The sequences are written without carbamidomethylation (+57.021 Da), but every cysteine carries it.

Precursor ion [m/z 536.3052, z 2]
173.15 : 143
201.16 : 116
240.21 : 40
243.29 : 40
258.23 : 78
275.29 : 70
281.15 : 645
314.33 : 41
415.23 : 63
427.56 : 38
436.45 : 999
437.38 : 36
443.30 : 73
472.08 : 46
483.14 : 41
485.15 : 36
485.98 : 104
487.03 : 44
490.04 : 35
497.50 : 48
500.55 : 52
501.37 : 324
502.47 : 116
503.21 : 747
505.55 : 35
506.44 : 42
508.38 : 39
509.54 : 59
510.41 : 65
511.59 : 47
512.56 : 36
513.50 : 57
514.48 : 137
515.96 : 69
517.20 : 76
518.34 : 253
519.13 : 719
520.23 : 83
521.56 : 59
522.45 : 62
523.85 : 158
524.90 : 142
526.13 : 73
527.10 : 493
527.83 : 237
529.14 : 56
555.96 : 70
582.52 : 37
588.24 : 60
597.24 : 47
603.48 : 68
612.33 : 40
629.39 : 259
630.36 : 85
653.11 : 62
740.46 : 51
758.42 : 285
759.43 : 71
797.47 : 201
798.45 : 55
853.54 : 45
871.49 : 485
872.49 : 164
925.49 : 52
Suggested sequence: TVIEKPEQK [almost certain, 99%]
Chemical formula: C47H82N12O16
Matched intensity: 48%
Stretches of unproven order: P6-E7
Assignments: 173.15 a2, 201.16 b2, 258.23 y2-NH3, 275.29 y2, 314.33 b3, 415.23 a4, 436.45 y7^2, 443.30 b4, 485.98 y8^2, 501.37 y4, 502.47 y4 13C, 527.10 precursor-H2O^2, 612.33 y5-NH3, 629.39 y5, 630.36 y5 13C, 740.46 y6-H2O, 758.42 y6, 759.43 y6 13C, 797.47 b7, 798.45 b7 13C, 853.54 y7-H2O, 871.49 y7, 872.49 y7 13C, 925.49 b8

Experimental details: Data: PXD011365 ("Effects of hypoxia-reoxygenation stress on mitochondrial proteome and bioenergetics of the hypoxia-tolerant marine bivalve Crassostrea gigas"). Material from Magallana gigas was analysed. Sample conditions: material: gill mitochondria; extract: phosphoprotein-enriched mitochondrial proteins. Enzymatic digestion was performed using trypsin. Fragment tolerance: 0.5 m/z.